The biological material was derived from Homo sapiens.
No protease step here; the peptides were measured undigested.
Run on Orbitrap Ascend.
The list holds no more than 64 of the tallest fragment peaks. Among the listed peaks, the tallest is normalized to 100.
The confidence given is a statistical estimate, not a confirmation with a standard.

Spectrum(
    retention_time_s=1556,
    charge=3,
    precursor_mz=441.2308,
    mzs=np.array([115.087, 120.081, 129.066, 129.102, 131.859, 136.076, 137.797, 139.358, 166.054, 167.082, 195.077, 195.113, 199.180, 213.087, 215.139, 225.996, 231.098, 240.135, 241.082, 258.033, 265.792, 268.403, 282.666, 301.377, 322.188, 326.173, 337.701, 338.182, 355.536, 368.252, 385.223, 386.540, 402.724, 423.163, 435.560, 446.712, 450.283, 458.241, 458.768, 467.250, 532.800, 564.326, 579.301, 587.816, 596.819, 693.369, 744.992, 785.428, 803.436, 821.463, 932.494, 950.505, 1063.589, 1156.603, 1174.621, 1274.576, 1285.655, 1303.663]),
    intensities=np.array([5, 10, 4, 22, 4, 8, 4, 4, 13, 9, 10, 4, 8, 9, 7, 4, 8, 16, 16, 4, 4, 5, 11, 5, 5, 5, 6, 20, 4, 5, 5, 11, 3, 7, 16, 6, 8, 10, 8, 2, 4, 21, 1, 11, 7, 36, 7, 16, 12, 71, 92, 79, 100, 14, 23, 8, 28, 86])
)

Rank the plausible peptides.
EEIEKENKRF
Probability correct: 99%

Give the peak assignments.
{"y2": 322.188, "y3": 450.283, "y4": 564.326, "y4^2+": 282.666, "y5": 693.369, "y6": 821.463, "y7": 950.505, "y8": 1063.589, "y9^2+": 596.819, "b9": 1156.603, "y5-H2O^2+": 338.182, "y6-NH3^2+": 402.724, "y7-H2O": 932.494, "y9-H2O": 1174.621, "y9-H2O^2+": 587.816, "b2-H2O": 241.082, "a2": 231.098, "immonium F": 120.081}

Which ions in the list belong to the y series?
y2, y3, y4, y5, y6, y7, y8 and y9.